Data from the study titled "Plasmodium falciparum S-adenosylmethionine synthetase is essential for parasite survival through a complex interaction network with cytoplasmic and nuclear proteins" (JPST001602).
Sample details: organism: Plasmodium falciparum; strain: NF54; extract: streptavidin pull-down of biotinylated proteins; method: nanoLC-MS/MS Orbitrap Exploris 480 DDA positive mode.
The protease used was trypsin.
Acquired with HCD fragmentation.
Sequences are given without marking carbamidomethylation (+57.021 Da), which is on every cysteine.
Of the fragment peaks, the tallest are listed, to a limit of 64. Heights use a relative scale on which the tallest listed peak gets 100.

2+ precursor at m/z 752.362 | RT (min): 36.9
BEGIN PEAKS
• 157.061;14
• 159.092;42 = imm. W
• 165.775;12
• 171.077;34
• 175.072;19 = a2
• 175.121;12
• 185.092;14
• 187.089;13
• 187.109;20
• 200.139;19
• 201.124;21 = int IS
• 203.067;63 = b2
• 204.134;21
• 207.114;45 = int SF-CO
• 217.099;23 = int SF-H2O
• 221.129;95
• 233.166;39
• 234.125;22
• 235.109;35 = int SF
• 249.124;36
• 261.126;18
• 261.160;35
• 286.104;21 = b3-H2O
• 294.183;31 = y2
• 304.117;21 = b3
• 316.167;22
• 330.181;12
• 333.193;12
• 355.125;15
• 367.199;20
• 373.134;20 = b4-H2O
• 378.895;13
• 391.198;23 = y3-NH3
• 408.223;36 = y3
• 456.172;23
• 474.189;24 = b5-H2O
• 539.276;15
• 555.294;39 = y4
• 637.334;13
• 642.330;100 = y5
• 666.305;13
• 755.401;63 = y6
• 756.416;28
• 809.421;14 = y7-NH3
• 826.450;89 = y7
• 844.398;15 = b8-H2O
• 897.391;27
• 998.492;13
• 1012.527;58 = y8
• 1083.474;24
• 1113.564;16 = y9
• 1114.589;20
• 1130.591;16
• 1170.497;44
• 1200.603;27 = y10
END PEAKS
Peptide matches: {"SDTSTWAISFNFK": "99%"}
Modified residues: none | Chemical formula: C69H98N16O22 | Calculated mass: 1502.7042 Da | Explained intensity: 53% | Bonds covered: 10 of 12 | Neutral mass: 1502.709 Da | Residues the ladder does not order: S1-D2, F12-K13